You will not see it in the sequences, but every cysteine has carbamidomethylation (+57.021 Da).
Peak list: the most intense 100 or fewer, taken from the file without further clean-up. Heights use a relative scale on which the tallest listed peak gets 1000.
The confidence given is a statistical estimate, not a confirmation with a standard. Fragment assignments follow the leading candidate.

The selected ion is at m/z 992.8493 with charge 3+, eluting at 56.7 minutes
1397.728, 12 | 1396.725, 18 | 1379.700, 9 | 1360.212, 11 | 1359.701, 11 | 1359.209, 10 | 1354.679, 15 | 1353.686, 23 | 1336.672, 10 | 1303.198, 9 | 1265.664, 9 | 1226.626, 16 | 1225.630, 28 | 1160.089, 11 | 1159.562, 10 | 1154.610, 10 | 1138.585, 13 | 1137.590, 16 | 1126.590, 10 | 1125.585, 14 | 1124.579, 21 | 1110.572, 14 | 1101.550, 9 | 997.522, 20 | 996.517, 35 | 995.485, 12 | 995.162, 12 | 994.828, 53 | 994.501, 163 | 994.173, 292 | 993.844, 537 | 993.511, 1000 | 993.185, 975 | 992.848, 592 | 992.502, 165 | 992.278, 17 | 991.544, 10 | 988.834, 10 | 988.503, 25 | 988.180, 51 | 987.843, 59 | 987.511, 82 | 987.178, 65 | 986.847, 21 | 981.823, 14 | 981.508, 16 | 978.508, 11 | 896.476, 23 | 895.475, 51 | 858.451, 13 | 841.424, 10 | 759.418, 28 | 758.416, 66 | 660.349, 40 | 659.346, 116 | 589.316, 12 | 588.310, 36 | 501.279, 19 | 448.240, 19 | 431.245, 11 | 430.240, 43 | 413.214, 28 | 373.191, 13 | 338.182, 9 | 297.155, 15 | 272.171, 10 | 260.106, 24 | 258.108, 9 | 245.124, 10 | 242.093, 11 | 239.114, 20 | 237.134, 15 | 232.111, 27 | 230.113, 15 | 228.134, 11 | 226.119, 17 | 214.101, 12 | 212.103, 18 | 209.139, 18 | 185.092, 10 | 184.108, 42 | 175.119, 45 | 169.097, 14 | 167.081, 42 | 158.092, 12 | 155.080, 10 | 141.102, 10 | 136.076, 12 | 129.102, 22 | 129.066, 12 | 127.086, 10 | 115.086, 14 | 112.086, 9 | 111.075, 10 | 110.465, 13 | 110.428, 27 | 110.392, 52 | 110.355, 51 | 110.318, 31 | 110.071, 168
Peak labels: 110.071 = immonium H | 112.086 = immonium R-NH3 | 141.102 = int(AP-CO) | 158.092 = y_1-NH3 | 169.097 = int(AP) | 175.119 = y_1 | 209.139 = int(HV-CO) | 212.103 = int(QT-H2O) | 226.119 = int(PQ) | 228.134 = int(QV) | 230.113 = int(QT) | 232.111 = a_2 | 237.134 = int(HV) | 239.114 = int(TH) | 242.093 = b_2-H2O | 245.124 = y_2-NH3 | 258.108 = int(EQ) | 260.106 = b_2 | 297.155 = int(PQA) | 338.182 = int(THV) | 373.191 = b_3 | 413.214 = y_4-NH3 | 430.240 = y_4 | 431.245 = y_4 M+1 | 448.240 = y_9²⁺ | 501.279 = y_5 | 588.310 = y_6 | 589.316 = y_6 M+1 | 659.346 = y_7 | 660.349 = y_7 M+1 | 758.416 = y_8 | 759.418 = y_8 M+1 | 841.424 = b_7-NH3 | 858.451 = b_7 | 895.475 = y_9 | 896.476 = y_9 M+1 | 978.508 = y_10-H2O | 986.847 = parent-H2O³⁺ | 987.178 = parent-NH3³⁺ | 987.511 = parent-NH3³⁺ M+1 | 987.843 = parent-NH3³⁺ M+2 | 988.180 = parent-NH3³⁺ M+3 | 992.848 = parent³⁺ | 993.185 = parent³⁺ M+1 | 993.511 = parent³⁺ M+2 | 993.844 = parent³⁺ M+3 | 996.517 = y_10 | 997.522 = y_10 M+1 | 1101.550 = b_19-NH3²⁺ | 1124.579 = y_11 | 1125.585 = y_11 M+1 | 1126.590 = y_11 M+2 | 1154.610 = b_10 | 1225.630 = y_12 | 1226.626 = y_12 M+1 | 1336.672 = y_13-NH3 | 1353.686 = y_13 | 1354.679 = y_13 M+1 | 1359.209 = y_25²⁺ | 1359.701 = y_25²⁺ M+1 | 1360.212 = y_25²⁺ M+2 | 1379.700 = b_12-NH3 | 1396.725 = b_12 | 1397.728 = b_12 M+1
Putative IDs:
  QMLSEIRPQAIEQVQTQTHVASAPASR [firm]
Modified residues: none
Chemical formula: C125H210N40O42S
Calculated monoisotopic mass: 2975.5247 Da
Explained intensity: 79%
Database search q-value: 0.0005
Source protein: AT-rich interactive domain-containing protein 2 (ARID2, Q68CP9)
Protein positions: 476-502
Residues whose order the peaks leave open: Q1-M2, S4-R7, P8-A10, I11-E12, Q13-V14, P24-S26

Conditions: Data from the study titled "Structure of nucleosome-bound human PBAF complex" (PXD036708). The sample was obtained from Homo sapiens. Experimental condition: strain: Expi293F; material: purified recombinant PBAF complex bound to acetylated nucleosome; treatment: DSS cross-linking with ADP-BeF3. The peptides come from proteins digested with trypsin. Recorded with HCD fragmentation (instrument: Q Exactive).